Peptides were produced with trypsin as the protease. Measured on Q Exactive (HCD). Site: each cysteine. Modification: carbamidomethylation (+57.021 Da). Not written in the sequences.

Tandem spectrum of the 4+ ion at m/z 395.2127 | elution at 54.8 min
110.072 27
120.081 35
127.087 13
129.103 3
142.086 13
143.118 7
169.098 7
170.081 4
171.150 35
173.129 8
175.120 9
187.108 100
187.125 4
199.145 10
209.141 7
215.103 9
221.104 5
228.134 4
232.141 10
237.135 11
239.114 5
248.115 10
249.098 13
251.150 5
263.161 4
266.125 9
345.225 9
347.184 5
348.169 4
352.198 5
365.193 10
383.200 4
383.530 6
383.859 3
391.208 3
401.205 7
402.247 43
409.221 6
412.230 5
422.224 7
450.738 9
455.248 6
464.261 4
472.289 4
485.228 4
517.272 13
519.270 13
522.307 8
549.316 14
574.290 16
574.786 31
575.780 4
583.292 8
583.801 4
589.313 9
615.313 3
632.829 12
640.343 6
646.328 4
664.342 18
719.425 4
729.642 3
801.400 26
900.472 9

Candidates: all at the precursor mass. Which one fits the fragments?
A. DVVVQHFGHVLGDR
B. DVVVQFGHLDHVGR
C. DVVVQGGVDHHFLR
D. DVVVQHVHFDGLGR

D = DVVVQHVHFDGLGR. Matches among the b and y ions: 9 for A, 8 for B, 8 for C and 16 for D.

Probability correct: 99%
Fragment matches: 175.120: y1, 232.141: y2, 345.225: y3, 402.247: y4, 517.272: y5, 664.342: y6, 801.400: y7, 401.205: y7^2, 900.472: y8, 450.738: y8^2, 519.270: y9^2, 583.292: y10^2, 632.829: y11^2, 422.224: y11^3, 455.248: y12^3, 215.103: b2, 646.328: y6-H2O, 574.290: y10-H2O^2, 574.786: y10-NH3^2, 187.108: a2, 171.150: int. VV-CO, 199.145: int. VV, 209.141: int. HV-CO, 228.134: int. VQ, 237.135: int. HV, 266.125: int. QH, 365.193: int. VQH, 464.261: int. VVQH, 110.072: immonium H, 120.081: immonium F